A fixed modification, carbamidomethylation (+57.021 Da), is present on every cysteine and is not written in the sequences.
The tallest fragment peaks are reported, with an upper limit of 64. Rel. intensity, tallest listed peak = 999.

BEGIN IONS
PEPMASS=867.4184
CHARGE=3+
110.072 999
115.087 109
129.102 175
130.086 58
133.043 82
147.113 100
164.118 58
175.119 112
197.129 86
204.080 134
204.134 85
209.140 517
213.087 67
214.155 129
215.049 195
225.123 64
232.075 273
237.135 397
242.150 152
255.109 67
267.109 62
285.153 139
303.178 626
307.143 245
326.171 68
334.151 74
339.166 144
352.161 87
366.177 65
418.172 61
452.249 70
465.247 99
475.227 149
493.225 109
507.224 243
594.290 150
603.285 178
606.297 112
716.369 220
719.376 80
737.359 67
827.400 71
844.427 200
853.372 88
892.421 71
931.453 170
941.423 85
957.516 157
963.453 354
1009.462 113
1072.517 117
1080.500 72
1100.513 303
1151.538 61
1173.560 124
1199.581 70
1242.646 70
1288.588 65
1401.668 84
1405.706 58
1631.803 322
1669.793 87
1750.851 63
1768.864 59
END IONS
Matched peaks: y1+ +K (147.113), y2+ +C (307.143), y4+ +AE (507.224), y5+ +V (606.297), y6+ +L (719.376), y8+ +PD (931.453), y11+ +GNA (1173.560), y12+ +D (1288.588), y13+ +L (1401.668), b2+ +HV (237.135), b3+ +D (352.161), b4+ +I (465.247), b5+ +E (594.290), b8+ +PSN (892.421), b9+ +A (963.453), b10+ +H (1100.513), b11+ +V (1199.581), b16+ (1669.793), y1-H2O+ (129.102), y1-NH3+ (130.086), y3-H2O+ (418.172), b3-H2O+ (334.151), a2+ (209.140), a10+ (1072.517), internal PD (213.087), internal PDL (326.171), imm H (110.072), imm C(cam) (133.043)
Best match: HVDIEPSNAHVLDGNAPDLVAECK
Assignment confidence: 99%
PTMs: only the fixed ones | Monoisotopic mass: 2599.2337 Da | Precursor mass error: -0.1 ppm | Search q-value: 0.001 | Neutral mass: 2599.233 Da | Order taken from the database: H1-V2, P6-N8, G14-A16, P17-D18, A21-E22

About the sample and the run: The study covers Spodoptera frugiperda and Trichoplusia ni. Experimental condition: strain: Sf21; material: cells; extract: tryptic peptides, high pH reversed-phase prefractionated; method: MaxQuant Andromeda peak list, HCD FTMS. Proteolytic enzyme: trypsin. Where isotope peaks gave a fragment's charge, it was converted to its singly charged m/z.